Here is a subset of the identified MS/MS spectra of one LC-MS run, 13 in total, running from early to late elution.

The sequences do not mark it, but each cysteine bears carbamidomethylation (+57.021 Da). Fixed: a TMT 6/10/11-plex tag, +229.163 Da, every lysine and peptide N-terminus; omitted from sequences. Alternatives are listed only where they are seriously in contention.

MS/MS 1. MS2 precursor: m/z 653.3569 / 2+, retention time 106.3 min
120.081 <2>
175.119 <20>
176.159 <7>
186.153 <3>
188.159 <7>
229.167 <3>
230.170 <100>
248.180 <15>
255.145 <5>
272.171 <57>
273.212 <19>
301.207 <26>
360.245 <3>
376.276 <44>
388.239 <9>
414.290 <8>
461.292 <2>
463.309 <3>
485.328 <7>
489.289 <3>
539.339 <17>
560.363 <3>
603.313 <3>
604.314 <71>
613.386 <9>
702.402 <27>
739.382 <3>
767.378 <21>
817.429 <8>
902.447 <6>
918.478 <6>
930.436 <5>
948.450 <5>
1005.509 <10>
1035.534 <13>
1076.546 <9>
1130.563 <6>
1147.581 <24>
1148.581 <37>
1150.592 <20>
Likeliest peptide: ASTDYYK
ID confidence: very high, 99%
Lower-ranked matches: none in contention
Modifications: only the fixed ones
Mass error: -2.0 ppm
Cleavages seen: 6 of 6
Protein's organism: Homo sapiens
Specificity: one end was not made by the enzyme
Order not shown by the fragments: none
Peak annotations: 230.170 cleaved tag; 604.314 b4; 376.276 y1; 702.402 y3; 301.207 b1; 767.378 b5; 273.212 a1; 539.339 y2; 1005.509 y6; 388.239 b2; 817.429 y4; 918.478 y5; 902.447 a6; 930.436 b6; 739.382 a5; 360.245 a2; 489.289 b3; 461.292 a3

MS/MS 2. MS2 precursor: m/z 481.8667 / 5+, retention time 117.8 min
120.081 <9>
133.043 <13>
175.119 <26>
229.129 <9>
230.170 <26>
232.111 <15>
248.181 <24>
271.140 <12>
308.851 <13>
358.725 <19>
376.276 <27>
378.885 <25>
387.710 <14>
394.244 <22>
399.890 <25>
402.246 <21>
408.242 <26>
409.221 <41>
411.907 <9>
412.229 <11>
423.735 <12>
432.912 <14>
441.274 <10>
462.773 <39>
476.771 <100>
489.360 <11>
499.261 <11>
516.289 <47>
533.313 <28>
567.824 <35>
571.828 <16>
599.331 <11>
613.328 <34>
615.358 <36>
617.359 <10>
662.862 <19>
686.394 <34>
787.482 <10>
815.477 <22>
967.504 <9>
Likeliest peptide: RINMAHLCVIGSHAVNGVAR with an M+1 precursor
ID confidence: very high, 99%
Lower-ranked matches: none in contention
Modifications: only the fixed ones
Cleavages seen: 12 of 19
Protein's organism: Homo sapiens
Order not shown by the fragments: R1-A5, G11-S12, G17-A19
Peak annotations: 476.771 b6++; 516.289 y5; 409.221 b8+++; 615.358 y6; 613.328 b8++; 686.394 y7; 533.313 b7++; 230.170 cleaved tag; 175.119 y1; 408.242 b5++; 815.477 b5; 402.246 y4; 662.862 b9++; 133.043 imm. C(cam); 271.140 VNG internal; 499.261 y5-NH3; 412.229 y8++; 787.482 a5; 229.129 y2-NH3; 967.504 y10

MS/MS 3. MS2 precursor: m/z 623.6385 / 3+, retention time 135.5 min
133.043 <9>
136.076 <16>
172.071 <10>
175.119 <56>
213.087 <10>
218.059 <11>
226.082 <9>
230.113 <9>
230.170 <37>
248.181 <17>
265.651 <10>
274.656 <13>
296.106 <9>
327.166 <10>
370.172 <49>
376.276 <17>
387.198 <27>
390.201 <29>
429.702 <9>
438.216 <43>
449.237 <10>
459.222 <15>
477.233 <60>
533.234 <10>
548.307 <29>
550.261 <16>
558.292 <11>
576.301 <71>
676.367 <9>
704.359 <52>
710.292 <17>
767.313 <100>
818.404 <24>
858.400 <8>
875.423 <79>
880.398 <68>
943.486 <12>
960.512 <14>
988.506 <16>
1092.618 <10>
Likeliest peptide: CSVQNGLLGCYPDR with an M+1 precursor
ID confidence: very high, 99%
Lower-ranked matches: none in contention
Modifications: only the fixed ones
Cleavages seen: 12 of 13
Protein's organism: Homo sapiens
Order not shown by the fragments: P12-D13
Peak annotations: 767.313 y6; 875.423 b6; 576.301 b3; 880.398 y7; 477.233 b2; 175.119 y1; 704.359 b4; 370.172 y3-NH3; 230.170 cleaved tag; 390.201 b1; 548.307 a3; 387.198 y3; 818.404 b5; 710.292 y5; 136.076 imm. Y; 988.506 b7; 550.261 y4; 459.222 b2-H2O; 960.512 a7; 218.059 GC internal; 558.292 b3-H2O; 213.087 PD internal; 449.237 a2; 533.234 y4-NH3; 172.071 NG internal; 133.043 imm. C(cam); 676.367 a4; 858.400 b6-NH3

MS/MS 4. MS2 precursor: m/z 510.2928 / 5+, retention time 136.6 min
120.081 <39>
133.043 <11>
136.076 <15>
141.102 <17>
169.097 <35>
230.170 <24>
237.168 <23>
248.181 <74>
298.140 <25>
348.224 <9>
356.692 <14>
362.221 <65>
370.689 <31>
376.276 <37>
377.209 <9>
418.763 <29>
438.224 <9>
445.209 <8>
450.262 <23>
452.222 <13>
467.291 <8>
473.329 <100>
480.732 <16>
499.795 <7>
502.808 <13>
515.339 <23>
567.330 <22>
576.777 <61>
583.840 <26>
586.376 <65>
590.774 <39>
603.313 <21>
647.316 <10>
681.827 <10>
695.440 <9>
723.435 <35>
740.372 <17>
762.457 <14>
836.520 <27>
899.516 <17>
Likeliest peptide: TLAAHLPAEFTPAVHASLDK
ID confidence: very high, 99%
Lower-ranked matches: none in contention
Modifications: only the fixed ones
Mass error: +0.5 ppm
Cleavages seen: 12 of 19
Protein's organism: Homo sapiens
Specificity: one end was not made by the enzyme
Order not shown by the fragments: T1-A3, F10-T11, P12-A13, A16-D19
Peak annotations: 362.221 b5++; 586.376 b4; 120.081 imm. F; 376.276 y1; 169.097 PA internal; 723.435 b5; 418.763 b6++; 836.520 b6; 583.840 y9++; 298.140 PAE internal; 230.170 cleaved tag; 515.339 b3; 450.262 y6++; 567.330 b9++; 899.516 y6; 141.102 PA-CO internal; 762.457 y5; 502.808 b8++; 695.440 a5; 445.209 PAEF internal; 467.291 b7++; 499.795 y7++

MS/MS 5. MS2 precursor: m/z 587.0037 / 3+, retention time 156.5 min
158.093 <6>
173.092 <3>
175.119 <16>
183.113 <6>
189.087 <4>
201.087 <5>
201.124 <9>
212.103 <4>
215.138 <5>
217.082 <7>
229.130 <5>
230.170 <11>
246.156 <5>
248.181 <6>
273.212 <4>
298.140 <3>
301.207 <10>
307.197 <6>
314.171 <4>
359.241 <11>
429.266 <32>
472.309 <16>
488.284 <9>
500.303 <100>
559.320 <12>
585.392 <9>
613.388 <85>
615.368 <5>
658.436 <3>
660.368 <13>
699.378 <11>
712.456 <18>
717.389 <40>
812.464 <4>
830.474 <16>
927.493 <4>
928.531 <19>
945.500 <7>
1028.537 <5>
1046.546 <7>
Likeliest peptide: AQALVTDLGTAELAR with an M+1 precursor
ID confidence: very high, 99%
Lower-ranked matches: none in contention
Modifications: only the fixed ones
Cleavages seen: 14 of 14
Protein's organism: Homo sapiens
Order not shown by the fragments: none
Peak annotations: 500.303 b3; 613.388 b4; 717.389 y7; 429.266 b2; 928.531 b7; 712.456 b5; 175.119 y1; 472.309 a3; 830.474 y8; 660.368 y6; 559.320 y5; 359.241 y3; 230.170 cleaved tag; 699.378 y7-H2O; 301.207 b1; 488.284 y4; 201.124 VT internal; 585.392 a4; 217.082 TD internal; 1046.546 y10; 945.500 y9; 183.113 VT-H2O internal; 158.093 y1-NH3; 1028.537 y10-H2O; 201.087 AE internal; 229.130 y2-NH3; 246.156 y2; 812.464 y8-H2O; 273.212 a1; 927.493 y9-H2O; 189.087 TD-CO internal; 314.171 AEL internal; 173.092 TA internal

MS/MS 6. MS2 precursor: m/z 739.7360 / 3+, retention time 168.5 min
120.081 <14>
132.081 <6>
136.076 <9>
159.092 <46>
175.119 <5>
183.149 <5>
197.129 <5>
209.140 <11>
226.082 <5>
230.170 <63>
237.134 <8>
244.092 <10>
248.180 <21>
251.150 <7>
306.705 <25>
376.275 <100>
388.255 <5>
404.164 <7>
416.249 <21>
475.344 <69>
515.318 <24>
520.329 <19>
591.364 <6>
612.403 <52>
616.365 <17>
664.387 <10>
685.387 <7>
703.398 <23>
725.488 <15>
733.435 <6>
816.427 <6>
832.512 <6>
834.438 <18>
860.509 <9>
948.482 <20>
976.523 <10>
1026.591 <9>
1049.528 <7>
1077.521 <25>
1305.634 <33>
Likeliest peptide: WVTSMNEIDWLHVK with an M+1 precursor
ID confidence: very high, 99%
Lower-ranked matches: none in contention
Modifications: only the fixed ones
Cleavages seen: 13 of 13
Protein's organism: Homo sapiens
Order not shown by the fragments: none
Peak annotations: 376.275 y1; 475.344 y2; 230.170 cleaved tag; 612.403 y3; 159.092 imm. W; 1305.634 b9; 306.705 y3++; 1077.521 b7; 515.318 b2; 703.398 b4; 416.249 b1; 948.482 b6; 834.438 b5; 616.365 b3; 725.488 y4; 209.140 HV-CO internal; 244.092 NE internal; 1026.591 y6; 237.134 HV internal; 685.387 b4-H2O; 251.150 LH internal; 1049.528 a7; 816.427 b5-H2O; 388.255 a1; 226.082 NE-H2O internal

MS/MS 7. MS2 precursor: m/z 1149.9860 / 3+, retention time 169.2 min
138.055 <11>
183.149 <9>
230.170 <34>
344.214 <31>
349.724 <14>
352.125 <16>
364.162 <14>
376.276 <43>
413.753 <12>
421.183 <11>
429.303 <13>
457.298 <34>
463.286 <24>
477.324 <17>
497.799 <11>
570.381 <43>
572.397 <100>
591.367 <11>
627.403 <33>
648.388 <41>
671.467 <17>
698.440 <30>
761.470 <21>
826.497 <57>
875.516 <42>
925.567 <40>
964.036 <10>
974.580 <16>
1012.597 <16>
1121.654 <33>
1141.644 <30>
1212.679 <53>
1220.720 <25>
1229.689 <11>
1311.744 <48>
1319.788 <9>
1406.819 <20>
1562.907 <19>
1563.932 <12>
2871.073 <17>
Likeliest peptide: NILGAQVSEAVPLPEHGVSVVFVNLGNTK with an M+1 precursor
ID confidence: very high, 99%
Lower-ranked matches: none in contention
Modifications: only the fixed ones
Cleavages seen: 23 of 28
Protein's organism: Homo sapiens
Order not shown by the fragments: P12-H16, G17-V18
Peak annotations: 826.497 b6; 1212.679 b10; 1311.744 b11; 376.276 y1; 570.381 b3; 875.516 y6; 648.388 y4; 925.567 b7; 457.298 b2; 230.170 cleaved tag; 1121.654 y8; 627.403 b4; 344.214 b1; 1141.644 b9; 698.440 b5; 1220.720 y9; 761.470 y5; 1406.819 y11; 1562.907 y13; 477.324 y2; 974.580 y7; 1012.597 b8; 364.162 PEH internal; 429.303 a2; 421.183 PEHG internal; 591.367 y3; 1319.788 y10

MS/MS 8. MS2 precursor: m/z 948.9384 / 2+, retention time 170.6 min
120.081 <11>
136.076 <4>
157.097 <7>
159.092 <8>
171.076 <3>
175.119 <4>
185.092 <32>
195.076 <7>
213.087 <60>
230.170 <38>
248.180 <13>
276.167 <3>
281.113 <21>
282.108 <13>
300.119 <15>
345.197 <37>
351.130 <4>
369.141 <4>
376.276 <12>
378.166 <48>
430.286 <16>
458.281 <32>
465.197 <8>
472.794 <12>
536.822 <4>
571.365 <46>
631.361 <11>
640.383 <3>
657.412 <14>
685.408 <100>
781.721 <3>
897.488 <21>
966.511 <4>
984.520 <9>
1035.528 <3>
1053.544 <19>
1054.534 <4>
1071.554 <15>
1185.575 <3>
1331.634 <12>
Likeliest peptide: DILNPDSSMETSPDF
ID confidence: very high, 99%
Lower-ranked matches: none in contention
Modifications: only the fixed ones
Mass error: -2.1 ppm
Cleavages seen: 11 of 14
Protein's organism: Homo sapiens
Specificity: one end was not made by the enzyme
Order not shown by the fragments: P5-D6, M9-E10, D14-F15
Peak annotations: 685.408 b4; 213.087 PD internal; 378.166 y3; 571.365 b3; 230.170 cleaved tag; 345.197 b1; 185.092 SP internal; 458.281 b2; 281.113 y2; 897.488 b6; 1053.544 b8-H2O; 430.286 a2; 1071.554 b8; 300.119 PDS internal; 657.412 a4; 282.108 PDS-H2O internal; 1331.634 b10; 120.081 imm. F; 984.520 b7; 465.197 y4; 157.097 SP-CO internal; 1054.534 b8-NH3; 966.511 b7-H2O; 1185.575 b9-NH3

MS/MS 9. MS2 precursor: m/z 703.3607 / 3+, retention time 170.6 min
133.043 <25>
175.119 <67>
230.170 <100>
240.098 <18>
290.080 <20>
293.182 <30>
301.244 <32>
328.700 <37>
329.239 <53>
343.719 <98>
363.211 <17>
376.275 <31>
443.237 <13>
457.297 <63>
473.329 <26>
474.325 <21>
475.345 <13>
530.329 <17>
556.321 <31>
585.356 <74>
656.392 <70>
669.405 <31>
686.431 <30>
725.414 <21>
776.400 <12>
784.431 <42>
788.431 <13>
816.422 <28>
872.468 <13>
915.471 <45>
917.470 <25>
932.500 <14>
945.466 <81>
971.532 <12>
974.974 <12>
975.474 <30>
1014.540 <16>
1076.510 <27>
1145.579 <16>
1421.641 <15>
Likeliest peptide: VQQACEMVMDILRER with an M+1 precursor
ID confidence: very high, 99%
Lower-ranked matches: none in contention
Modifications: only the fixed ones
Cleavages seen: 10 of 14
Protein's organism: Homo sapiens
Order not shown by the fragments: M9-D10, I11-E14
Peak annotations: 230.170 cleaved tag; 343.719 y5++; 945.466 b6; 585.356 b3; 656.392 b4; 175.119 y1; 457.297 b2; 329.239 b1; 915.471 y7-NH3; 784.431 y6-NH3; 301.244 a1; 556.321 y4-NH3; 669.405 y5-NH3; 686.431 y5; 816.422 b5; 1076.510 b7; 133.043 imm. C(cam); 917.470 a6; 290.080 CE internal; 1014.540 y8-NH3; 1145.579 y9-NH3; 1421.641 b10; 932.500 y7; 788.431 a5; 443.237 y3-NH3

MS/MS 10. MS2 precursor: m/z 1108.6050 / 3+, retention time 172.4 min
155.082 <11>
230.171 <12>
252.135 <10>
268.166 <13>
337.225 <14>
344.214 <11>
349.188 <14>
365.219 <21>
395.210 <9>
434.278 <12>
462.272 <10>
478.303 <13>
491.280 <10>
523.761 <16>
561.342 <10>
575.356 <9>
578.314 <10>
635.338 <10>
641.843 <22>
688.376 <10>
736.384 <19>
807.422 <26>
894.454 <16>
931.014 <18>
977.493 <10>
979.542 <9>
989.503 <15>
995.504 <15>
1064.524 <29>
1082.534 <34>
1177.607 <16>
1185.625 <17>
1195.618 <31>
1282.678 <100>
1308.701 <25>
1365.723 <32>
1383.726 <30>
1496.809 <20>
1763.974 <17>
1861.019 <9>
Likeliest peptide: NFSGTASTSLLGPPPGLLTPPVATELSQNAR with an M+1 precursor
ID confidence: very high, 99%
Lower-ranked matches: none in contention
Modifications: only the fixed ones
Cleavages seen: 20 of 30
Protein's organism: Homo sapiens
Order not shown by the fragments: P15-L17, P21-V22, A23-E25, L26-R31
Peak annotations: 1282.678 y12; 1082.534 b9; 1365.723 b12; 1195.618 b10; 1383.726 y13; 1064.524 b9-H2O; 807.422 b6; 1308.701 b11; 641.843 y12++; 365.219 LGPP internal; 1496.809 y14; 736.384 b5; 931.014 y18++; 1185.625 y11; 1763.974 y17; 1177.607 b10-H2O; 894.454 b7; 995.504 b8; 989.503 y9; 349.188 GPPP internal; 268.166 LGP internal; 478.303 PPGLL internal; 230.171 cleaved tag; 155.082 GP internal; 344.214 b1; 688.376 y6; 462.272 PPPGL internal; 977.493 b8-H2O; 252.135 GPP internal; 491.280 b2; 635.338 b4; 578.314 b3; 1861.019 y18; 979.542 y19++; 575.356 PPPGLL internal

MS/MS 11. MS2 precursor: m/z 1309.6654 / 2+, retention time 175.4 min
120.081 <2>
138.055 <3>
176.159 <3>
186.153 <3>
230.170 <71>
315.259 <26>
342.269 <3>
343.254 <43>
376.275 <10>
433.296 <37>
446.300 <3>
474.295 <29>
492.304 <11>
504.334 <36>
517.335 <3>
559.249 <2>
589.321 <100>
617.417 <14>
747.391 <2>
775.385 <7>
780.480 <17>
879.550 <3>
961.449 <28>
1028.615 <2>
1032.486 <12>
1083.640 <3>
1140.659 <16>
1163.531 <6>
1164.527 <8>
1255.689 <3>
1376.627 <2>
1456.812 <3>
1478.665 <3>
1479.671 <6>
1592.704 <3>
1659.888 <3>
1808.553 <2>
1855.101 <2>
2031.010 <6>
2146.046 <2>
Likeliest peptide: IMN(+0.98)GEADAMSLDGGFVYIAGK
ID confidence: very high, 99%
Lower-ranked matches: none in contention
Modifications: deamidation on N3
Mass error: -0.4 ppm
Cleavages seen: 17 of 20
Protein's organism: Homo sapiens
Order not shown by the fragments: G4-E5, A6-D7, S10-L11
Peak annotations: 589.321 b3; 230.170 cleaved tag; 343.254 b1; 433.296 y2; 504.334 y3; 474.295 b2; 961.449 b7; 315.259 a1; 780.480 y5; 1140.659 y9; 617.417 y4; 1032.486 b8; 376.275 y1; 1164.527 b9 isotope; 775.385 b5; 1163.531 b9; 879.550 y6; 446.300 a2; 1255.689 y10; 1592.704 b14; 1478.665 b12; 1083.640 y8; 747.391 a5; 120.081 imm. F

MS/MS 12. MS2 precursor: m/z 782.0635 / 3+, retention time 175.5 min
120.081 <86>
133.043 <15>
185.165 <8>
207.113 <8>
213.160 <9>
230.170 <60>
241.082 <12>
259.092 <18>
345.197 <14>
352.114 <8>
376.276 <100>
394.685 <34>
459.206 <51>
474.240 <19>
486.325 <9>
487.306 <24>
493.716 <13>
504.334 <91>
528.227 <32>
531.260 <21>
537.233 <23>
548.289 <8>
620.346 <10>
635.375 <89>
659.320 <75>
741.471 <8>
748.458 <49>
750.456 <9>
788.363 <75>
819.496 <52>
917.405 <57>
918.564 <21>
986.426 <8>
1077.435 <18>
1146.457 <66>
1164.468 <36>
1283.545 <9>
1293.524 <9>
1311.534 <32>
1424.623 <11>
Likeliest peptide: DEGQEECSFLVALMQK with an M+2 precursor
ID confidence: very high, 99%
Lower-ranked matches: none in contention
Modifications: only the fixed ones
Cleavages seen: 15 of 15
Protein's organism: Homo sapiens
Order not shown by the fragments: none
Peak annotations: 376.276 y1; 504.334 y2; 635.375 y3; 120.081 imm. F; 659.320 b4; 788.363 b5; 1146.457 b8-H2O; 230.170 cleaved tag; 917.405 b6; 819.496 y5; 748.458 y4; 1164.468 b8; 1311.534 b9; 487.306 y2-NH3; 531.260 b3; 918.564 y6; 474.240 b2; 1077.435 b7; 259.092 EE internal; 133.043 imm. C(cam); 345.197 b1; 241.082 EE-H2O internal; 1424.623 b10; 1283.545 a9; 1293.524 b9-H2O; 486.325 y2-H2O; 213.160 LV internal; 185.165 LV-CO internal

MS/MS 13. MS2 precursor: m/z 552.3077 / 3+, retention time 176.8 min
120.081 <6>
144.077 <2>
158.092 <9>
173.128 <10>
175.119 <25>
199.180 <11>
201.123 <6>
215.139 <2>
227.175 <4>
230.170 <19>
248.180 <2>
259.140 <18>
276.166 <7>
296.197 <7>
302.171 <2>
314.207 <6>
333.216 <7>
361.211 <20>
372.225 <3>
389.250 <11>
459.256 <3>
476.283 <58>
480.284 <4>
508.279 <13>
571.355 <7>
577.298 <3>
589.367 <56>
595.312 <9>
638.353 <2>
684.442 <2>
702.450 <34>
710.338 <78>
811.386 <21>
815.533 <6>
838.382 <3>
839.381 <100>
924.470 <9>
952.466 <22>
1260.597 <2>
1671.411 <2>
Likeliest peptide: MFSDEILLSLTR with an M+1 precursor
ID confidence: very high, 99%
Lower-ranked matches: none in contention
Modifications: only the fixed ones
Cleavages seen: 11 of 11
Protein's organism: Homo sapiens
Order not shown by the fragments: none
Peak annotations: 839.381 b5; 710.338 b4; 476.283 y4; 589.367 y5; 702.450 y6; 175.119 y1; 952.466 b6; 811.386 a5; 361.211 b1; 230.170 cleaved tag; 259.140 y2-NH3; 508.279 b2; 199.180 IL-CO internal; 389.250 y3; 173.128 LS-CO internal; 158.092 y1-NH3; 595.312 b3; 924.470 a6; 296.197 LLS-H2O internal; 571.355 y5-H2O; 276.166 y2; 333.216 a1; 201.123 LS internal; 815.533 y7; 120.081 imm. F; 314.207 LLS internal; 227.175 IL internal; 480.284 a2; 459.256 y4-NH3; 577.298 b3-H2O; 372.225 y3-NH3; 638.353 y11-H2O++; 215.139 LT internal; 684.442 y6-H2O; 302.171 SLT internal

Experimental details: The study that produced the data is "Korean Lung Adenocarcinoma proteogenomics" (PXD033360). The sample under study is from Homo sapiens. Cryo-pulverized tissue lysed in 8 M urea, reduced, alkylated, LysC/trypsin digested, TMT 10-plex labelled, high-pH reversed-phase fractionated (24 fractions), nanoLC C18 50 cm, 180 min gradient, Q Exactive DDA HCD. Recorded for this sample: material: lung tissue; clinical group: never-smoker lung adenocarcinoma without EGFR or ALK alteration; extract: tryptic peptides, high-pH reversed-phase fraction, global proteome; fraction: 16. Peptides were produced with trypsin as the protease. The spectra come from Q Exactive, and fragmentation was by HCD.